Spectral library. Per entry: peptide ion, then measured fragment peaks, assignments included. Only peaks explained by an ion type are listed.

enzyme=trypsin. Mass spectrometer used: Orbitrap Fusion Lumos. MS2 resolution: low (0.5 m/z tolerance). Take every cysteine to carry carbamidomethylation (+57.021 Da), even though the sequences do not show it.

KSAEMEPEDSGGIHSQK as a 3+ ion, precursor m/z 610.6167
[110.04, 35] <immonium H>
[129.16, 89] <y1-H2O>
[147.13, 23] <y1>
[198.08, 21] <b2-H2O>
[199.14, 25] <b2-NH3>
[216.23, 17] <b2>
[362.40, 23] <y3>
[398.18, 24] <b4-H2O or y8-H2O++>
[407.34, 13] <y8++>
[499.19, 21] <y4>
[547.16, 40] <b5>
[577.80, 48] <y11++>
[659.29, 18] <b6-NH3>
[669.36, 15] <y6>
[676.20, 100] <b6>
[726.40, 48] <y7>
[813.47, 77] <y8>
[851.40, 20] <y16++>
[928.39, 32] <y9>
Est. probability: 99%

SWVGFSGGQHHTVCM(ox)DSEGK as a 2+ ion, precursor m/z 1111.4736
[110.08, 8] <immonium H>
[120.18, 7] <immonium F>
[129.13, 9] <y1-H2O>
[130.15, 17] <y1-NH3>
[147.08, 9] <y1>
[159.16, 5] <immonium W>
[186.09, 7] <y2-H2O>
[187.08, 23] <y2-NH3>
[204.09, 19] <y2>
[246.15, 71] <a2>
[274.09, 100] <b2>
[315.18, 15] <y3-H2O>
[333.18, 7] <y3>
[373.15, 8] <b3>
[412.08, 5] <b4-H2O>
[420.25, 30] <y4>
[421.06, 9] <y4 M+1>
[430.20, 13] <b4>
[535.16, 19] <y5>
[693.31, 6] <a7>
[760.32, 9] <b8-H2O>
Est. probability: 95%

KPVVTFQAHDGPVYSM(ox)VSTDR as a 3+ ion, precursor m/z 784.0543
[110.07, 88] <immonium H>
[175.08, 100] <y1>
[209.11, 38] <b2-NH3>
[226.24, 53] <b2>
[290.19, 37] <y2>
[325.16, 44] <b3>
[424.23, 41] <b4>
[478.29, 36] <y4>
[577.22, 39] <y5>
[585.88, 21] <y10++>
[590.72, 62] <b11++>
[672.36, 29] <b6>
[689.13, 44] <b13++>
[811.19, 44] <y7>
[871.41, 24] <b8>
Est. probability: 99%